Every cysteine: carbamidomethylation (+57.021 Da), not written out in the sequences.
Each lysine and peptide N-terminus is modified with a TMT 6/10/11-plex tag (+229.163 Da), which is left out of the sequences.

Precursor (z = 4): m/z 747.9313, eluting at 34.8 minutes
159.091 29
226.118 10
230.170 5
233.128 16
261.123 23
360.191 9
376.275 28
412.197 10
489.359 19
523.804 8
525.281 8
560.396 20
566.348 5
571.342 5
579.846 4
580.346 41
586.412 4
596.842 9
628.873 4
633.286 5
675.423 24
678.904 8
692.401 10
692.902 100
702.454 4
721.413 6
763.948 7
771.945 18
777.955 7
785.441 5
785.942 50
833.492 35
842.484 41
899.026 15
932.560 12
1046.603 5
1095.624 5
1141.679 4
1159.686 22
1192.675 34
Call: KDWASIPQWLIPYVSADALK [0.99]
PTMs: only the fixed ones
Precursor error: -4.4 ppm
Intensity explained: 89%
Bonds covered: 15 of 19
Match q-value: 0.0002
Protein match: Protein-lysine N-methyltransferase EFM4 (EFM4, G0S6J0)
Measured neutral mass: 2987.696 Da
Order not fixed by the main ion series: K1-D2, W3-S5, S15-A16
Assigned peaks:
ion	m/z
Imm-W	159.091
internal PQ	226.118
tag ion	230.170
internal PY-CO	233.128
internal PY	261.123
internal PYV	360.191
y1	376.275
internal PQW	412.197
y2	489.359
b5 2+	523.804
internal IPQW	525.281
y3	560.396
b6-H2O 2+	571.342
b6 2+	580.346
y9 2+	596.842
b7 2+	628.873
internal PYVSAD	633.286
y4	675.423
b8 2+	692.902
b2	702.454
b9 2+	785.942
y6	833.492
b10 2+	842.484
b11 2+	899.026
y7	932.560
b5	1046.603
y8	1095.624
b6-H2O	1141.679
b6	1159.686
y9	1192.675

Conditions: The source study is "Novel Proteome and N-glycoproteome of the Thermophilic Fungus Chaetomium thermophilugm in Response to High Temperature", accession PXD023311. Taxon: Thermochaetoides thermophila. The digest was prepared with trypsin. Acquired on Q Exactive Plus with HCD.